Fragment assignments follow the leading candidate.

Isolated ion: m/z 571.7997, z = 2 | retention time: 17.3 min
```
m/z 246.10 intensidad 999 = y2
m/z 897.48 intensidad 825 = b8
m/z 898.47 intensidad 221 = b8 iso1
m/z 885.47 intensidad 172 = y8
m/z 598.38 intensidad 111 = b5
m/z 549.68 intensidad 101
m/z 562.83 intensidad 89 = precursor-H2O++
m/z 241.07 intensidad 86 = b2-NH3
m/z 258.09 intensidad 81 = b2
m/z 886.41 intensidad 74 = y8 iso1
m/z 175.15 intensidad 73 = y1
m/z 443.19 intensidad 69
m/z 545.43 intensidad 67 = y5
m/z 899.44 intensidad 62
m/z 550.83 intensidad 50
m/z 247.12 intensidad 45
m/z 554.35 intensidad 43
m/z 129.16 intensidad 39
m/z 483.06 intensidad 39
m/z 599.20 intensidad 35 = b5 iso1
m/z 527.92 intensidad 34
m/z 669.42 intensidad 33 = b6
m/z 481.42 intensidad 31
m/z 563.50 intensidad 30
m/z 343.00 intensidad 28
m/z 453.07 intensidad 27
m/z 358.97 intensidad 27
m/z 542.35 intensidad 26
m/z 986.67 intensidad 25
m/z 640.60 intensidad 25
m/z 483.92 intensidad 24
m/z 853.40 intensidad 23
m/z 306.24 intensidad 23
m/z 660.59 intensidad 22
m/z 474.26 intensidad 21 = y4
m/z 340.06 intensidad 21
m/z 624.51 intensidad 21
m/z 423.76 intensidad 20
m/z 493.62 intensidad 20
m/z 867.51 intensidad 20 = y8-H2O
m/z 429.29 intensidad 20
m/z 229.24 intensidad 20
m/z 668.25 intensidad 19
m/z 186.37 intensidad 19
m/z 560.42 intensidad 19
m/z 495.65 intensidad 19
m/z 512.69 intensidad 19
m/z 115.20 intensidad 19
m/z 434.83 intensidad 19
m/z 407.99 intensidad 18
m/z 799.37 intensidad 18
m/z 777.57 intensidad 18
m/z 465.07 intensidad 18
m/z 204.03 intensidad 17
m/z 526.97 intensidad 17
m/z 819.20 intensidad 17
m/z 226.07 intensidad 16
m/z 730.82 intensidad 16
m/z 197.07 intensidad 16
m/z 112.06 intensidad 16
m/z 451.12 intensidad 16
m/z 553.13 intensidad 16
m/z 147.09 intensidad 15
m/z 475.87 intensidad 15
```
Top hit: TRPQDAIDAR
Est. probability: 0.99
Mods: none
Chemical formula: C46H79N17O17
Precursor mass error: +0.8 ppm
Explained intensity: 69%
Organism: Methylorubrum extorquens
Residues the ladder does not order: T1-R2, P3-D5, I7-D8

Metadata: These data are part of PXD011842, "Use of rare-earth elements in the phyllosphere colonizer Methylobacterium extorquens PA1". Taxonomy: Methylorubrum extorquens PA1. Digestion of the proteins employed trypsin. Mass spectrometer: Orbitrap Fusion. Fragmentation method: HCD. The fragment scans are low resolution (about ±0.5 m/z).